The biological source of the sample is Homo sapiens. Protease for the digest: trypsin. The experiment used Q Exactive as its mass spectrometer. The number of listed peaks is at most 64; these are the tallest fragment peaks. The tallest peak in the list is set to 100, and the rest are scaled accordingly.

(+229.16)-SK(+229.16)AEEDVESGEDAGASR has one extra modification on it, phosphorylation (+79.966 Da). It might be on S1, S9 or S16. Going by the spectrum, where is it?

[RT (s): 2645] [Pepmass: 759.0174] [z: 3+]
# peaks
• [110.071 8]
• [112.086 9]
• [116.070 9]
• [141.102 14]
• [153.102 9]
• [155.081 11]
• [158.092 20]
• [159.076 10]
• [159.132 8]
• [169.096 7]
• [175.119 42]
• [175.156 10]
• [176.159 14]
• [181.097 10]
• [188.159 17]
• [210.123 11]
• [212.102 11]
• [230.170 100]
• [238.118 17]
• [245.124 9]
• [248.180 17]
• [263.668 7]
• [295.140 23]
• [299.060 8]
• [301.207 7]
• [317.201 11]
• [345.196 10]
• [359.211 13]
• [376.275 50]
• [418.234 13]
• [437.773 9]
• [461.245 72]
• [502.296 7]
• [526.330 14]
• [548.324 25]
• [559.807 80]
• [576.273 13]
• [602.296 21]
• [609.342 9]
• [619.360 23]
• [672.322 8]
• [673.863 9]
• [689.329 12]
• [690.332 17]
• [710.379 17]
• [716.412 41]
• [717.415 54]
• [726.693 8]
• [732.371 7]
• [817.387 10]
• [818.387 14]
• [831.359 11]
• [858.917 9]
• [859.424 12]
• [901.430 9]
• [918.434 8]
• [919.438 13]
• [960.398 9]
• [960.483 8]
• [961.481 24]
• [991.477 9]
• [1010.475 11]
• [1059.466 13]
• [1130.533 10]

The evidence from y5 at 461.245 and y6 at 576.273 fits S9 and not S16. Looking at b1 at 317.201, b4 2+ at 437.773 and b6 2+ at 559.807, the match is with S9, not with S1. The modification is placed on S9, which gives (+229.16)-SK(+229.16)AEEDVES(+79.97)GEDAGASR.

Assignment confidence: probable, 90%
Fragment annotation: y1 175.12, y5 461.25, y6 576.27, b1 317.20, b4 2+ 437.77, b5 2+ 502.30, b6 2+ 559.81, b7 2+ 609.34, b8 2+ 673.86, y1-NH3 158.09, y2-NH3 245.12, y9-H3PO4 831.36, y10-H3PO4 960.40, y11-H3PO4 1059.47, b12-H3PO4 2+ 858.92, imm(R-NH3) 112.09, cleaved tag 230.17, b12-H3PO4 2+ iso1 859.42